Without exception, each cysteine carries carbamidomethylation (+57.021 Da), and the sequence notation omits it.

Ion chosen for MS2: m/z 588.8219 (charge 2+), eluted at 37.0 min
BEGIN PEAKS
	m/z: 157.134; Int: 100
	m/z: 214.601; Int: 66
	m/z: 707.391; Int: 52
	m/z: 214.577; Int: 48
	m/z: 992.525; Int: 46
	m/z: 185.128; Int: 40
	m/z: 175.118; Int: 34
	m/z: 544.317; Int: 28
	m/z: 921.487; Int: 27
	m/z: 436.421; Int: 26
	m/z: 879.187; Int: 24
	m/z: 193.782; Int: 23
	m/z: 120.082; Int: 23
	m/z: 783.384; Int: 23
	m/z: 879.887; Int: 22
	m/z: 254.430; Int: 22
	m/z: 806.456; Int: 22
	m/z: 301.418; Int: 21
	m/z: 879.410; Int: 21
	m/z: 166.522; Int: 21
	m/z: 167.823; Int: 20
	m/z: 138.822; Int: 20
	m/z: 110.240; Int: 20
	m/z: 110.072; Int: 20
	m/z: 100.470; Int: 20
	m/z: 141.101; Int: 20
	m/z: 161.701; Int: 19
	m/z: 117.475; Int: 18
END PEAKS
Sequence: AIADVYLANAR [99%]
Theoretical neutral mass: 1175.6299 Da
Intensity explained: 41%
Backbone bonds with an ion: 6 of 10
Order not shown by the fragments: A1-I2, L7-A10
Interpreted peaks: 157.134 = a_2+, 175.118 = y_1+, 185.128 = b_2+, 544.317 = y_5+, 707.391 = y_6+, 806.456 = y_7+, 921.487 = y_8+, 992.525 = y_9+

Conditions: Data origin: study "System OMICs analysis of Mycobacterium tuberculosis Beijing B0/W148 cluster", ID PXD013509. The sample material stems from Mycobacterium tuberculosis. Cells grown statically in Middlebrook 7H9 with OADC, bead-beating lysis, SDS/DTT, 1D SDS-PAGE, in-gel trypsin digestion (fractionated or total load), C18 cleanup; nano-LC C18 with Q Exactive HF, data-dependent top-25 HCD. The proteins underwent trypsin digestion.